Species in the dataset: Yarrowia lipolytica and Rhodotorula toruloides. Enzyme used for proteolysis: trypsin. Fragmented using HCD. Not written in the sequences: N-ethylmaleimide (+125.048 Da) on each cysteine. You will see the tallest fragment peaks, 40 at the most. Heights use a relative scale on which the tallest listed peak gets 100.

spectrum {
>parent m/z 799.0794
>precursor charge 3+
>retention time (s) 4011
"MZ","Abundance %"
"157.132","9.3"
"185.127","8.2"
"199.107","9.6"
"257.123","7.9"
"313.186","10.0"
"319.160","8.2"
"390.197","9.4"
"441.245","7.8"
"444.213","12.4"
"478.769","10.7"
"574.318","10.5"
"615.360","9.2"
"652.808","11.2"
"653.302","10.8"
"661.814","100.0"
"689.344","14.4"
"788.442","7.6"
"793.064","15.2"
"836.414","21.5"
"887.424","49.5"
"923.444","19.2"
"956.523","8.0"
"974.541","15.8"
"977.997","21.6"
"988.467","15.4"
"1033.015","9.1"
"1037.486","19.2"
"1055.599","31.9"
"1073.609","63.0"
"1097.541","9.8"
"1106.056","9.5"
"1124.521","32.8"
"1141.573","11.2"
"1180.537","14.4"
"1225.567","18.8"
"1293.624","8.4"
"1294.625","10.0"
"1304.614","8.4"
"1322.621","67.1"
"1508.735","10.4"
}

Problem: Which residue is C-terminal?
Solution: Lysine, i.e. K.

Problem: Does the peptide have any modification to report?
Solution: No.

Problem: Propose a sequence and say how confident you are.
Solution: {"LAQQPIHVSVPTSNSFDALAGDK": "99%"}

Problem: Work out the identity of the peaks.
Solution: 157.132 is a2, 185.127 is b2, 199.107 is int PT, 257.123 is int QQ, 313.186 is b3, 319.160 is y3, 390.197 is y4, 441.245 is b4, 478.769 is b9-H2O++, 574.318 is y6, 652.808 is y13-H2O++, 653.302 is y13-NH3++, 661.814 is y13++, 689.344 is y7, 788.442 is b7, 836.414 is y8, 923.444 is y9, 956.523 is b9-H2O, 974.541 is b9, 977.997 is y19++, 1033.015 is y20-H2O++, 1037.486 is y10, 1055.599 is b10-H2O, 1073.609 is b10, 1097.541 is y21-NH3++, 1106.056 is y21++, 1124.521 is y11, 1141.573 is y22++, 1225.567 is y12, 1304.614 is y13-H2O, 1322.621 is y13
Further peaks fit a co-eluting peptide: IVGMNDHGDGLALLTPSGSDAPTR, charge 3, m/z 798.73; its peaks: 887.424 is y9, 988.467 is y10, 1180.537 is b12, 1293.624 is b13